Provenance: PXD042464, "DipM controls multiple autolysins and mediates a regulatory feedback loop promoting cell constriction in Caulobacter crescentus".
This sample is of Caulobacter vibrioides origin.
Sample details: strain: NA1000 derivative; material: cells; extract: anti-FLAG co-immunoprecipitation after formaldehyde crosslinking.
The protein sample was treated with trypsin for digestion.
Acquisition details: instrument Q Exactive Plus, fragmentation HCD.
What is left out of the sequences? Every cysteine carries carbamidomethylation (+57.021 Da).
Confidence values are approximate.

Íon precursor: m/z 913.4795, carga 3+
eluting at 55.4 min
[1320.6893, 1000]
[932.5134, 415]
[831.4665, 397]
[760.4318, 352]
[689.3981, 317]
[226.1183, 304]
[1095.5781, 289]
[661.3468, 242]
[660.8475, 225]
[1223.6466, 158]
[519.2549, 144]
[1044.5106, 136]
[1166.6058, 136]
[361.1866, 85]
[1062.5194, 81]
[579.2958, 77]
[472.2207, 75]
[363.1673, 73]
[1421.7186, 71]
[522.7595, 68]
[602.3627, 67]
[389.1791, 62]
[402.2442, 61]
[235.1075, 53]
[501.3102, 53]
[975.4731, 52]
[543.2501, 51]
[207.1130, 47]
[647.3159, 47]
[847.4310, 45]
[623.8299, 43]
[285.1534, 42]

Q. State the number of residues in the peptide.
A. It contains 27 residues.

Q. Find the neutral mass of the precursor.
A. Neutral mass: 2737.417 Da; formula: (m/z − 1.00728) × 3.

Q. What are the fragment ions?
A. 207.1130 is a2, 226.1183 is internal PGA, 235.1075 is b2, 285.1534 is internal QGV, 363.1673 is b3, 389.1791 is internal PGAY, 402.2442 is y3, 501.3102 is y4, 519.2549 is b5, 602.3627 is y5, 647.3159 is b6, 660.8475 is y13^2, 661.3468 is y13^2 iso1, 689.3981 is y6, 760.4318 is y7, 831.4665 is y8, 847.4310 is b8, 932.5134 is y9, 975.4731 is b9, 1044.5106 is b10-18, 1062.5194 is b10, 1095.5781 is y10, 1166.6058 is y11, 1223.6466 is y12, 1320.6893 is y13, 1421.7186 is y14

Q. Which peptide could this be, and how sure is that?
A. YAQGVQSLQSLAATPGAYTAASTVNLR [high]

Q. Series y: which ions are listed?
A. y3, y4, y5, y6, y7, y8, y9, y10, y11, y12, y13 and y14.

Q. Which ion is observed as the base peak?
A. Identity of m/z 1320.6893: y13 - the last 13 residues (PGAYTAASTVNLR), charge 1+.